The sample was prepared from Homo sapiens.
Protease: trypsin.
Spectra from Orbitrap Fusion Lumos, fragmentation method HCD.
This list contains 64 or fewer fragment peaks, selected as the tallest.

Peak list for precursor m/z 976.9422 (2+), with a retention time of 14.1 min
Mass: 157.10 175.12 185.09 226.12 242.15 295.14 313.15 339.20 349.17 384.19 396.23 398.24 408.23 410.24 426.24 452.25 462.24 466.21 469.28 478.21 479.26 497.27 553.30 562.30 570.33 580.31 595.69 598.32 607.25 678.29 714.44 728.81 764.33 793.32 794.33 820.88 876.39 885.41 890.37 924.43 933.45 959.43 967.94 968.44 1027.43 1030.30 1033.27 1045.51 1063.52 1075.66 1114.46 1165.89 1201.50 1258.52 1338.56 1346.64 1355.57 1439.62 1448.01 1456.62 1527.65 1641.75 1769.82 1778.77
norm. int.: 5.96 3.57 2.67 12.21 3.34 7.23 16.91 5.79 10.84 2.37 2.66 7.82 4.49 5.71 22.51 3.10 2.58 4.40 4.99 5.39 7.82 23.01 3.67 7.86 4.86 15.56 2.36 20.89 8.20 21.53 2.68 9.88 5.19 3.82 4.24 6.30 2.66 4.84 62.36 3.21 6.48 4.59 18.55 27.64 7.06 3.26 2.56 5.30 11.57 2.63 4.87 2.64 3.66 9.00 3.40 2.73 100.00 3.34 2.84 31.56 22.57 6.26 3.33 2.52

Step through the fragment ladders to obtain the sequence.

Precursor m/z 976.9422, charge 2+, neutral mass 1951.870 Da.

We read the y series from the C-terminus, starting from water plus a proton (19.018):
y1 175.12: +156.10 = R
y? 349.17: +174.05 = a gap consistent with S + S
y? 478.21: +129.04 = E
y? 607.25: +129.04 = E
y? 793.32: +186.07 = possibly W, or A + D, or E + G
y? 890.37: +97.05 = P
y? 1027.43: +137.06 = H
y? 1114.46: +87.03 = S
y? 1201.50: +87.04 = S
y? 1258.52: +57.02 = G
y? 1355.57: +97.05 = P
y? 1456.62: +101.05 = T
y? 1527.65: +71.03 = A
What remains between the final y ion and the whole peptide (MH+)? 425.23 = an unassigned stretch

Take a proton (1.007) as the start and read the b series from the N-terminus:
b2 185.09: +184.08 = possibly P + S
b3 313.15: +128.06 = Q
b4 426.24: +113.09 = L/I
b5 497.27: +71.03 = A
b6 598.32: +101.05 = T
b? 1063.52: +465.20 = an unassigned stretch
b? 1346.64: +283.12 = possibly P + W
b? 1778.77: +432.13 = an unassigned stretch
What is left from the last b ion to MH+ less water: 156.10 = R

Together the steps give [184.08 Da]QLATPGSSHP[186.07 Da]EE[174.05 Da]R, with each open stretch written as its mass. Each L may be isoleucine.

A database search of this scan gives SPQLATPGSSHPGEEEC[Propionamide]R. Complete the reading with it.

SP weighs 184.085, for the gap of 184.08.
GE weighs 186.064, for the gap of 186.07.
C[Propionamide] weighs 174.046, for the gap of 174.05.
Calculated mass 1951.869 Da; observed 1951.870 Da.

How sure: high, 90%
Ion assignments: y1 175.12 | y2 349.17 | y3 478.21 | y4 607.25 | y6 793.32 | y7 890.37 | y8 1027.43 | y9 1114.46 | y10 1201.50 | y11 1258.52 | y12 1355.57 | y12++ 678.29 | y13 1456.62 | y13++ 728.81 | y14 1527.65 | y14++ 764.33 | y15++ 820.88 | b2 185.09 | b3 313.15 | b4 426.24 | b5 497.27 | b6 598.32 | b11 1063.52 | b14 1346.64 | b17 1778.77 | y16-NH3++ 876.39 | y17-H2O++ 924.43 | b3-H2O 295.14 | b4-H2O 408.23 | b5-H2O 479.26 | b6-H2O 580.31 | b11-H2O 1045.51 | a2 157.10 | a4 398.24 | a5 469.28 | a6 570.33 | parent-H2O++ 967.94 | parent-NH3++ 968.44 | internal-PQ 226.12 | internal-QL 242.15 | internal-PQL 339.20 | internal-PQLA 410.24 | internal-PGSSH 466.21